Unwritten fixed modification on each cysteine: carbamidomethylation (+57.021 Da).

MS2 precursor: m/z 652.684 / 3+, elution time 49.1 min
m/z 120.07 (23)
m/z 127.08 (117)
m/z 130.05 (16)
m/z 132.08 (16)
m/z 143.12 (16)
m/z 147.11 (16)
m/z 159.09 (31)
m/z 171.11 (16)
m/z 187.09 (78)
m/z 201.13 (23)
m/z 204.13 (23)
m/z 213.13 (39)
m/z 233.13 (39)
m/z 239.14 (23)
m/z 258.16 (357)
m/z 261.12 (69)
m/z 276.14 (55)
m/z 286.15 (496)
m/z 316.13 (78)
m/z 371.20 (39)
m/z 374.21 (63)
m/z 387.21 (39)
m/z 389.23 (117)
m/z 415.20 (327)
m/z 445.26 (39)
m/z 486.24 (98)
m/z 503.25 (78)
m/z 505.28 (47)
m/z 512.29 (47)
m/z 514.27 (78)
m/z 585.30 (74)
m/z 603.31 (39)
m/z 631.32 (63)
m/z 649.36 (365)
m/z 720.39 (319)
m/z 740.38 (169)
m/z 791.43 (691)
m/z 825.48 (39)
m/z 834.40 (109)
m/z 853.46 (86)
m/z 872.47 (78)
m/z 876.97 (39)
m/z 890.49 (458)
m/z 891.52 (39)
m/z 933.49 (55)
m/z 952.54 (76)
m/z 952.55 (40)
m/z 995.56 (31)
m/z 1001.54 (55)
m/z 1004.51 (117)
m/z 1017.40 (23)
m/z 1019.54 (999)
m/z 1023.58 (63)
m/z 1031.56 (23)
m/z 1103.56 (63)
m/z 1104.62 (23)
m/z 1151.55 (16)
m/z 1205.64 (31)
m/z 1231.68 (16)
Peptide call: VRPLNCIVAVSQNMGIGK [0.99]
Theoretical neutral mass: 1955.0445 Da; Residues the ladder does not order: V1-C6, S11-N13, M14-I16
Peak identities:
m/z 120.07 (23) <b2-17^2+>
m/z 127.08 (117) <unassigned>
m/z 130.05 (16) <unassigned>
m/z 132.08 (16) <unassigned>
m/z 143.12 (16) <unassigned>
m/z 147.11 (16) <y1>
m/z 159.09 (31) <unassigned>
m/z 171.11 (16) <unassigned>
m/z 187.09 (78) <unassigned>
m/z 201.13 (23) <unassigned>
m/z 204.13 (23) <y2>
m/z 213.13 (39) <unassigned>
m/z 233.13 (39) <unassigned>
m/z 239.14 (23) <unassigned>
m/z 258.16 (357) <unassigned>
m/z 261.12 (69) <unassigned>
m/z 276.14 (55) <unassigned>
m/z 286.15 (496) <unassigned>
m/z 316.13 (78) <unassigned>
m/z 371.20 (39) <unassigned>
m/z 374.21 (63) <unassigned>
m/z 387.21 (39) <unassigned>
m/z 389.23 (117) <unassigned>
m/z 415.20 (327) <unassigned>
m/z 445.26 (39) <unassigned>
m/z 486.24 (98) <unassigned>
m/z 503.25 (78) <unassigned>
m/z 505.28 (47) <y5>
m/z 512.29 (47) <b9^2+>
m/z 514.27 (78) <unassigned>
m/z 585.30 (74) <unassigned>
m/z 603.31 (39) <unassigned>
m/z 631.32 (63) <unassigned>
m/z 649.36 (365) <unassigned>
m/z 720.39 (319) <unassigned>
m/z 740.38 (169) <b6>
m/z 791.43 (691) <unassigned>
m/z 825.48 (39) <a7>
m/z 834.40 (109) <y8>
m/z 853.46 (86) <b7>
m/z 872.47 (78) <unassigned>
m/z 876.97 (39) <b16^2+>
m/z 890.49 (458) <unassigned>
m/z 891.52 (39) <unassigned>
m/z 933.49 (55) <y9>
m/z 952.54 (76) <b8>
m/z 952.55 (40) <unassigned>
m/z 995.56 (31) <unassigned>
m/z 1001.54 (55) <unassigned>
m/z 1004.51 (117) <y10>
m/z 1017.40 (23) <unassigned>
m/z 1019.54 (999) <unassigned>
m/z 1023.58 (63) <b9>
m/z 1031.56 (23) <unassigned>
m/z 1103.56 (63) <y11>
m/z 1104.62 (23) <b10-18>
m/z 1151.55 (16) <unassigned>
m/z 1205.64 (31) <unassigned>
m/z 1231.68 (16) <unassigned>

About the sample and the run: The digest was prepared with trypsin.